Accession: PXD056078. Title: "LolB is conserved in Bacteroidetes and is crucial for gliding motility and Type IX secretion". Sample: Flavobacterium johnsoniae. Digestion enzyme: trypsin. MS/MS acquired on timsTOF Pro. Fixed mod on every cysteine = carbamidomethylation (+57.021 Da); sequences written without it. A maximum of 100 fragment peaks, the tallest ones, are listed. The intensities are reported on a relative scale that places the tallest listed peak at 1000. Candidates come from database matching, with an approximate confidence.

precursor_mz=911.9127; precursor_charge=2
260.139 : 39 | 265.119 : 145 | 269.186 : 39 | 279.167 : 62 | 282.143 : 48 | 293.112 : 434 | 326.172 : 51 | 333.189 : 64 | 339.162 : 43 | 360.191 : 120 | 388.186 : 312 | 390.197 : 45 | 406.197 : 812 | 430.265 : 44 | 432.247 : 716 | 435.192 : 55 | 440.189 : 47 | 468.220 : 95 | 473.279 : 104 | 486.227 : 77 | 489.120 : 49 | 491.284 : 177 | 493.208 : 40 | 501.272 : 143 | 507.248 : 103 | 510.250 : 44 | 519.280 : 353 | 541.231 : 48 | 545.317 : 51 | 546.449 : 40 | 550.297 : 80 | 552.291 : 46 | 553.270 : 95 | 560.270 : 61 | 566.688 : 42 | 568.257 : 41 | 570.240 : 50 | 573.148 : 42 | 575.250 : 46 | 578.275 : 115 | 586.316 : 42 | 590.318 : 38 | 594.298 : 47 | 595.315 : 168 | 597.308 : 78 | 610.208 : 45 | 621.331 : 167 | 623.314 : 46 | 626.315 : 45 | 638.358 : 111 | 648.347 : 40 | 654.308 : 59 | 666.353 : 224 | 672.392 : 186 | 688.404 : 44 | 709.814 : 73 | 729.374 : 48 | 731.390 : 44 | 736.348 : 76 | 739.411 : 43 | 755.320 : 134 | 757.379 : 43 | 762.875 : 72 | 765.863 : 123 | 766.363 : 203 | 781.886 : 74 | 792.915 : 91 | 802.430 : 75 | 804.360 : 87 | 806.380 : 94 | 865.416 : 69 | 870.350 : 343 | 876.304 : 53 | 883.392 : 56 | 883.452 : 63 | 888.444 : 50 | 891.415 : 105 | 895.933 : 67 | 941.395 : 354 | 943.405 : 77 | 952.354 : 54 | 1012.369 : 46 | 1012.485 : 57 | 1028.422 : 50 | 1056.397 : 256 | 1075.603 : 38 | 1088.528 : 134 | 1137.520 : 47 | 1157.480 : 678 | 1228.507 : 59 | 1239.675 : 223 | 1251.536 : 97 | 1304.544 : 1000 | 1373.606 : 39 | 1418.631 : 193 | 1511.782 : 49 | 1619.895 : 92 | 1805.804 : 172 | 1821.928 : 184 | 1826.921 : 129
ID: EYLLFTDADCYPTSK
Match confidence: confident, 99%
PTMs: only the fixed ones
Chemical formula: C82H119N17O28S
Matched intensity: 53%
Bond coverage: 8 of 14
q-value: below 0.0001
Organism: Flavobacterium johnsoniae
Residues the ladder does not order: E1-Y2, T6-D7, D9-C10, P12-K15
Matched peaks:
y11: 1304.544
b3: 406.197
y4: 432.247
y10: 1157.480
b2: 293.112
y8: 941.395
b4: 519.280
y7: 870.350
b3-H2O: 388.186
b5: 666.353
y13^2+i: 766.363
a4: 491.284
y5: 595.315
a2: 265.119
b4-H2O: 501.272
y13^2: 765.863
y5-NH3: 578.275
a5: 638.358
b10: 1228.507
y10-H2O^2: 570.240
b5-H2O: 648.347